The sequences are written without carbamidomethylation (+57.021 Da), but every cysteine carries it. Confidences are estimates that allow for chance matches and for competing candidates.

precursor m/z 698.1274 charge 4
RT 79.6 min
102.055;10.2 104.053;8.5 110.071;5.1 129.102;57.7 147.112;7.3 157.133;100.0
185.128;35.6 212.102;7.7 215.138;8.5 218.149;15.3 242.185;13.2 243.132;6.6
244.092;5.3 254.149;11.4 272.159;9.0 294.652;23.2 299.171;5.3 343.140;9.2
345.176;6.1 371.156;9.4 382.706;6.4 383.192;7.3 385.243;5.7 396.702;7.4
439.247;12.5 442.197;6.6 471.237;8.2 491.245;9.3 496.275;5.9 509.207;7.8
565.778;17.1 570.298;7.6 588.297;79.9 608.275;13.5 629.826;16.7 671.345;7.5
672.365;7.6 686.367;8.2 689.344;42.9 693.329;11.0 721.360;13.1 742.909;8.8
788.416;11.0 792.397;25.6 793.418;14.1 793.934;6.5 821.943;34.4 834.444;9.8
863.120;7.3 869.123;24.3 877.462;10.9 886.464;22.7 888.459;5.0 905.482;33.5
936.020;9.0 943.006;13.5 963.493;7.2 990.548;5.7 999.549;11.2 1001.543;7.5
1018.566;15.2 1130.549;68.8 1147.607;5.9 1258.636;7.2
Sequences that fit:
1) ALNEQHVLLEGTLLKPNMVTPGSEAK (confidence 0.99)
Modifications: none
Molecular formula: C122H205N33O39S
Calculated monoisotopic mass: 2788.4793 Da
Error: +0.4 ppm
Bonds covered: 18 of 25
Peak assignments: 147.112 (y1 +K) | 218.149 (y2 +A) | 491.245 (y5 +GSE) | 588.297 (y6 +P) | 294.652 (y6²⁺) | 689.344 (y7 +T) | 345.176 (y7²⁺) | 788.416 (y8 +V) | 1130.549 (y11 +PNM) | 565.778 (y11²⁺) | 1258.636 (y12 +K) | 629.826 (y12²⁺) | 686.367 (y13²⁺ +L) | 742.909 (y14²⁺ +L) | 821.943 (y16²⁺ +GT) | 886.464 (y17²⁺ +E) | 943.006 (y18²⁺ +L) | 999.549 (y19²⁺ +L) | 869.123 (y24³⁺) | 185.128 (b2 +AL) | 299.171 (b3 +N) | 693.329 (b6 +EQH) | 792.397 (b7 +V) | 396.702 (b7²⁺) | 905.482 (b8 +L) | 1018.566 (b9 +L) | 1147.607 (b10 +E) | 936.020 (b17²⁺) | 1001.543 (b18²⁺ +M) | 129.102 (y1-H2O) | 877.462 (y17-H2O²⁺) | 990.548 (y19-H2O²⁺) | 888.459 (b8-NH3) | 157.133 (a2) | 212.102 (int(PN)) | 215.138 (int(TL)) | 242.185 (int(LK)) | 243.132 (int(LE)) | 244.092 (int(NE)) | 254.149 (int(GTL-H2O)) | 272.159 (int(GTL)) | 343.140 (int(PNM)) | 371.156 (int(PGSE)) | 385.243 (int(GTLL)) | 471.237 (int(KPNM)) | 509.207 (int(NEQH)) | 102.055 (E immonium) | 104.053 (M immonium) | 110.071 (H immonium)

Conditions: Sample species: Marchantia polymorpha. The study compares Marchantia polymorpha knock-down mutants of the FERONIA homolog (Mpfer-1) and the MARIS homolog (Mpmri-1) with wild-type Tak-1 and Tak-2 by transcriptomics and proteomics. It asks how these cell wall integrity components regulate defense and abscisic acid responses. The digest was prepared with trypsin. The instrument was Q Exactive Plus, and the fragmentation method was HCD.